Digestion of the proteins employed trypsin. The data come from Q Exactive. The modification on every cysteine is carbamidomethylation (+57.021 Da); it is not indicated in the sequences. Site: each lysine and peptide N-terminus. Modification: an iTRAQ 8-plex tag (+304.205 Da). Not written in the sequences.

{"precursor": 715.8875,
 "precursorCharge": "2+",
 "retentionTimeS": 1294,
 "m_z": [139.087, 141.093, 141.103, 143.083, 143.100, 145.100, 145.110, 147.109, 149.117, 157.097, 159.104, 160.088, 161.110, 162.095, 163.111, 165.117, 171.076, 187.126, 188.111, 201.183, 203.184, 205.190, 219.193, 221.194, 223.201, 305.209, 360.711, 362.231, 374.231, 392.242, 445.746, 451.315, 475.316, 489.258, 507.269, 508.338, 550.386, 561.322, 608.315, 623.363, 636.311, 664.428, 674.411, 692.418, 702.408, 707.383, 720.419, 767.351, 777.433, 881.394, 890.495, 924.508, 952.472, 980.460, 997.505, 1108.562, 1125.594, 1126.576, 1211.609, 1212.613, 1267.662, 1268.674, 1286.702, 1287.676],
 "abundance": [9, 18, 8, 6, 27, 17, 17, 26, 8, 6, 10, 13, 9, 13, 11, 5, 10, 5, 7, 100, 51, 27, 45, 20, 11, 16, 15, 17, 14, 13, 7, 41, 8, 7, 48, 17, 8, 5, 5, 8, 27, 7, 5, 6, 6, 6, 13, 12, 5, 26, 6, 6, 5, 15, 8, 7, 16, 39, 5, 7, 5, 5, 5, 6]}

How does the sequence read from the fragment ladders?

The precursor m/z of 715.8875 at charge 2+ translates to a neutral mass of 1429.760 Da.

y-ion ladder, read starting at the C-terminus, from H2O plus a proton (19.018):
y1 451.315: +432.297 = K(+304.21)
y2 550.386: +99.071 = V
y3 664.428: +114.042 = N
y5 924.508: +260.080 = maybe E + M; order not shown
Gap between the last y ion and the whole peptide (MH+): 506.26 = maybe D + S, after taking off the terminal +304.21; order not shown

Starting from a proton (1.007), the b series reads from the N-terminus:
b1 392.242: +391.235 = S with the terminal +304.21
b2 507.269: +115.027 = D
b3 636.311: +129.042 = E
b4 767.351: +131.040 = M
b5 881.394: +114.043 = N
b6 980.460: +99.066 = V
The whole peptide (MH+ - H2O) lies 432.30 above the last b ion, matching K(+304.21)

It matches SDEMNVK, which is 1429.770 Da by calculation.

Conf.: 99%
Fragment matches:
whole tag 305.209
b1 392.242
y1 451.315
b2-H2O 489.258
b2 507.269
y2 550.386
a3 608.315
b3 636.311
y3 664.428
b4 767.351
b5 881.394
y5 924.508
a6 952.472
b6 980.460